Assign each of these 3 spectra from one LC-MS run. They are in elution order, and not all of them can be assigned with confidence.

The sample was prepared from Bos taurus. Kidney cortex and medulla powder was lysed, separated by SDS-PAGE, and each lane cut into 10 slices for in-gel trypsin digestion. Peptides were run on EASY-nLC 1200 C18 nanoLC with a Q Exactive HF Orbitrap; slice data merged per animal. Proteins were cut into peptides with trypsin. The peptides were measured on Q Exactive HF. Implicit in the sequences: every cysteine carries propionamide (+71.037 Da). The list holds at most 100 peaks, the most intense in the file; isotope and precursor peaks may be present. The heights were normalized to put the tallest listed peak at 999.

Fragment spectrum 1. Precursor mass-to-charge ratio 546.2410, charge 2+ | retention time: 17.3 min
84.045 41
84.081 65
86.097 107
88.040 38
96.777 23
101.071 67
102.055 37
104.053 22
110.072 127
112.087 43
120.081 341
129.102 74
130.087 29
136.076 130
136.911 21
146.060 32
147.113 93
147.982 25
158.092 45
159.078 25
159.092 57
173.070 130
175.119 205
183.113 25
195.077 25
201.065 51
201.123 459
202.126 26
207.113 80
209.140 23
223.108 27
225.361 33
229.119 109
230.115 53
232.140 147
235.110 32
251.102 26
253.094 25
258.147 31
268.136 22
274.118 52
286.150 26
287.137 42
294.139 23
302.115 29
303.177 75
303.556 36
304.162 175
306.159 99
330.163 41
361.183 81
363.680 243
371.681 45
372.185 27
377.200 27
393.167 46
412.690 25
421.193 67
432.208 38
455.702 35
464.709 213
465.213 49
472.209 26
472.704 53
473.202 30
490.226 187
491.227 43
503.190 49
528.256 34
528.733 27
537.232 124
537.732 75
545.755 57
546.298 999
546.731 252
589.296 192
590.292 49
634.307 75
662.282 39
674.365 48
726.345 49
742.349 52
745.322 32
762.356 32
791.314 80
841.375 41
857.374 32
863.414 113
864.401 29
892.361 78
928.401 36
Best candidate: unidentified
Measured neutral mass: 1090.467 Da

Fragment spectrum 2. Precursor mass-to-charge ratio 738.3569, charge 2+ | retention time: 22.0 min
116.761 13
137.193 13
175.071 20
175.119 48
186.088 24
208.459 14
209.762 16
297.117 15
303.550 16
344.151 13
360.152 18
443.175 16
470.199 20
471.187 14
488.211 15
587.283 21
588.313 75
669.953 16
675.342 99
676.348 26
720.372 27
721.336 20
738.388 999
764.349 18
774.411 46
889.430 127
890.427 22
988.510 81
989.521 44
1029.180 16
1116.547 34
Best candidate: SSGQQVDVSPTSQR, high
Modifications: none | Formula: C58H98N20O25 | Cleavages seen: 8 of 13 | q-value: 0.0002 | Organism: Bos taurus | Measured neutral mass: 1474.699 Da
Matched peaks: y8 889.430, y6 675.342, y9 988.510, y5 588.313, y1 175.119, y7 774.411, y9 isotope 989.521, y10 1116.547, y6 isotope 676.348, internal GQ 186.088, y8 isotope 890.427, b6 587.283, b5-H2O 470.199, b2 175.071, b4 360.152, b5 488.211, b5-NH3 471.187

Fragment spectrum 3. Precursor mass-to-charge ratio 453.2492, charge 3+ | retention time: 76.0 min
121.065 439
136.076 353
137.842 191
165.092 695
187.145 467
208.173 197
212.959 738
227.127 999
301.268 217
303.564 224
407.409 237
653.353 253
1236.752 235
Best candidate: M[+15.9949]SIRVTQKSYK via the M+1 peak, low
Measured neutral mass: 1356.726 Da (M+1 peak)
Matched peaks: imm. Y 136.076, y5 653.353